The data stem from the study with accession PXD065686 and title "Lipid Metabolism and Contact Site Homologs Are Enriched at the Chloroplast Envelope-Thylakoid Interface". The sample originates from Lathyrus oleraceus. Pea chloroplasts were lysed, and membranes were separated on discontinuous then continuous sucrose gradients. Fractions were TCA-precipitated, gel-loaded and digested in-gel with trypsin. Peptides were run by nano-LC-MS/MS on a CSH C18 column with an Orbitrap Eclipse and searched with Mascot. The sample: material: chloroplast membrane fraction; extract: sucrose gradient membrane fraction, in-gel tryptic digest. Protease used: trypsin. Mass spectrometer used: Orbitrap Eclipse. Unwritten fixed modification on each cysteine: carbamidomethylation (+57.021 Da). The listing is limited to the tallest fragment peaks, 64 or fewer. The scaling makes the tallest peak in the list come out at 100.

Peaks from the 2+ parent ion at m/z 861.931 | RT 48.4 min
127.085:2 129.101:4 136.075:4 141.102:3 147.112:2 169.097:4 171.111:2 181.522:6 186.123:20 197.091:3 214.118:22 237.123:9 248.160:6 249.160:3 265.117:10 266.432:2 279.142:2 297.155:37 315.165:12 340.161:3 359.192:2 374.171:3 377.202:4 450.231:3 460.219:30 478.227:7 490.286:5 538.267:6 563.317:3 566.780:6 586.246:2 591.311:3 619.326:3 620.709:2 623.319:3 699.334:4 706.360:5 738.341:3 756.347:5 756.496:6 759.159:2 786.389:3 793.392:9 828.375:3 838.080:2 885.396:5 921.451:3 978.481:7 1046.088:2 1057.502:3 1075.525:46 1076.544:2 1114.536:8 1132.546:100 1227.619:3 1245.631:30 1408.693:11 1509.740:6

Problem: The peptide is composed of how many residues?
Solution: 16 residues.

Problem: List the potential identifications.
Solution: NVTYIGPGQSSEIETK
Assignment confidence: very strong, 99%

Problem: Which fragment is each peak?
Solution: 129.101 y1-H2O, 136.075 Y immonium, 147.112 y1, 171.111 int IG, 186.123 a2, 197.091 b2-NH3, 214.118 b2, 237.123 int TY-CO, 248.160 y2, 265.117 int TY, 297.155 b3-H2O, 315.165 b3, 340.161 int GPGQ, 359.192 y3-H2O, 377.202 y3, 450.231 a4, 460.219 b4-H2O, 478.227 b4, 490.286 y4, 538.267 y10²⁺, 563.317 a5, 566.780 y11²⁺, 586.246 int PGQSSE, 591.311 b5, 619.326 y5, 623.319 y12²⁺, 706.360 y6, 793.392 y7, 921.451 y8, 978.481 y9, 1075.525 y10, 1114.536 y11-H2O, 1132.546 y11, 1227.619 y12-H2O, 1245.631 y12, 1408.693 y13, 1509.740 y14